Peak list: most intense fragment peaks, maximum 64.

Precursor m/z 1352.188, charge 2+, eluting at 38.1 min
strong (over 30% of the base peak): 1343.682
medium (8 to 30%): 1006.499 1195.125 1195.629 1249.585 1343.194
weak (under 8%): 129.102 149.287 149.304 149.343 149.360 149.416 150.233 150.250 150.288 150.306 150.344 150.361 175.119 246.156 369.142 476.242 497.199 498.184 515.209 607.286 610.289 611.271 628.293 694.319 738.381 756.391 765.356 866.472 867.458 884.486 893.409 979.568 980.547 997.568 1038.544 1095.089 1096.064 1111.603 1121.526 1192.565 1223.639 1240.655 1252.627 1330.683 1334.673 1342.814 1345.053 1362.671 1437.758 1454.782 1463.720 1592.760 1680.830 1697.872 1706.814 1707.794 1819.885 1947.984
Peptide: QADAELKKLNETLGADIQASMTEAR
Confidence: confident
Modifications: none
Formula: C112H191N33O42S
Monoisotopic mass: 2702.3545 Da
Matched intensity: 78%
Bond coverage: 21 of 24
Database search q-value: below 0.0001
Source protein: Outer membrane chaperone Skp (OmpH) (Celly_1948, F0RD69)
Measured neutral mass: 2702.361 Da
Order not shown by the fragments: Q1-A2, A4-E5, T22-E23
Annotation:
175.119 → y1
246.156 → y2
369.142 → b4-NH3
476.242 → y4
497.199 → b5-H2O
498.184 → b5-NH3
515.209 → b5
607.286 → y5
610.289 → b6-H2O
611.271 → b6-NH3
628.293 → b6
694.319 → y6
738.381 → b7-H2O
756.391 → b7
765.356 → y7
866.472 → b8-H2O
867.458 → b8-NH3
884.486 → b8
893.409 → y8
980.547 → b9-NH3
997.568 → b9
1006.499 → y9
1038.544 → y19++
1095.089 → y20++
1111.603 → b10
1121.526 → y10
1192.565 → y11
1195.125 → y22++
1195.629 → y22++ isotope
1223.639 → b11-NH3
1240.655 → b11
1249.585 → y12
1252.627 → y23++
1343.682 → precursor-NH3++
1362.671 → y13
1437.758 → b13-NH3
1454.782 → b13
1463.720 → y14
1592.760 → y15
1697.872 → b16
1706.814 → y16
1819.885 → y17
1947.984 → y18

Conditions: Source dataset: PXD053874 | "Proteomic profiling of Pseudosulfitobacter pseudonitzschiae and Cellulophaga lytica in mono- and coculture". Species listed for the study: Cellulophaga lytica and Pseudosulfitobacter pseudonitzschiae. Experimental condition: material: cells from agar colonies; medium: RMAR agar (1.2% agar). The peptides come from proteins digested with trypsin. Measured on Orbitrap Exploris 480 (HCD).